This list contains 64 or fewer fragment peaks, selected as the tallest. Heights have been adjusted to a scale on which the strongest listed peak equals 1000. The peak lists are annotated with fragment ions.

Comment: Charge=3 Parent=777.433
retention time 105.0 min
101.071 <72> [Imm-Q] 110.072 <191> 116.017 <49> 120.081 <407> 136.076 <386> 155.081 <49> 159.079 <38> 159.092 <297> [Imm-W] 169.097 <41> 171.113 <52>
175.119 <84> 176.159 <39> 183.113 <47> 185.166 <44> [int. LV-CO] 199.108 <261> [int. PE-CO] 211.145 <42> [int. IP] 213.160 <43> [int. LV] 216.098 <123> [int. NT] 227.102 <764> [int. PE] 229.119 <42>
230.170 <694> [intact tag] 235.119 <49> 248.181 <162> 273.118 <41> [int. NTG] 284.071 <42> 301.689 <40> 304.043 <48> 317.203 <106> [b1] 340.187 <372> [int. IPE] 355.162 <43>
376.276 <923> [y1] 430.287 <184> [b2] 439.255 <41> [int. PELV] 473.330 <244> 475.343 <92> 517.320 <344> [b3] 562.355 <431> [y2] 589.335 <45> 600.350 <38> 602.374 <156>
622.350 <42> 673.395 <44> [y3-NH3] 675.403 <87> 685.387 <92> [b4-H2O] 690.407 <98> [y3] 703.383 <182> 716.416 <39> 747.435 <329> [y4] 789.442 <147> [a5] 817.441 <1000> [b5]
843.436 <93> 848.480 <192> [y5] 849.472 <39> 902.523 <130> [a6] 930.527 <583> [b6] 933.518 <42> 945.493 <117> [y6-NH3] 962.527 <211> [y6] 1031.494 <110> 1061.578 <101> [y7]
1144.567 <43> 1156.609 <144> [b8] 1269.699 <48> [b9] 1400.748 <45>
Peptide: (tmt)-SLSWNIPELVNTGQWK(tmt)
Estimated confidence: almost certain, 99%
Mods: a TMT 6/10/11-plex tag on the N-terminus and a TMT 6/10/11-plex tag on K16
Molecular formula: C102[13C]8H170N24[15N]2O29
Backbone bonds with an ion: 13 of 15
Protein: Complement C3 (C3, A0ABI8ASK7)
Cleavage: one end was not made by the enzyme

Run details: Sample from Felis catus. Proteins were proteolysed with trypsin. MS/MS acquired on Q Exactive.